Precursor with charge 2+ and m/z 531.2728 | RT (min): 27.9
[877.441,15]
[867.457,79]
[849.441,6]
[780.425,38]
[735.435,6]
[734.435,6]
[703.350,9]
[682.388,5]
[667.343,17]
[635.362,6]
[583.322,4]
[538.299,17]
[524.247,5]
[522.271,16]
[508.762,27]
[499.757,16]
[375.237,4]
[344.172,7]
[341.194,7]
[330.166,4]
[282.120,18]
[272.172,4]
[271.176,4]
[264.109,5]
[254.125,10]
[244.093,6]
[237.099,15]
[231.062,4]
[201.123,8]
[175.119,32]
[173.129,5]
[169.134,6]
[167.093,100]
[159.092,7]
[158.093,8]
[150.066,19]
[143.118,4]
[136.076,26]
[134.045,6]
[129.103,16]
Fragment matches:
- 136.076: imm. Y
- 158.093: y1-NH3
- 167.093: a1
- 173.129: int(SL-CO)
- 175.119: y1
- 201.123: int(SL)
- 254.125: a2
- 264.109: b2-H2O
- 271.176: y2-NH3
- 282.120: b2
- 330.166: int(SLE)
- 375.237: y3
- 522.271: p-H2O^2
- 524.247: b4
- 538.299: y4
- 667.343: y5
- 780.425: y6
- 849.441: y7-H2O
- 867.457: y7
Interpretation: [+57.0215]-HSLEYSLR
Est. probability: 65%
Other contenders: H[+57.0215]SLEYSLR 20%
The site of the modification is ambiguous.
Protein's organism: Homo sapiens

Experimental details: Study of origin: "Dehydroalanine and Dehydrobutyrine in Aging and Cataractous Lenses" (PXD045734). Taxonomy: Homo sapiens. The digest was prepared with trypsin. Spectra from Q Exactive, fragmentation method HCD.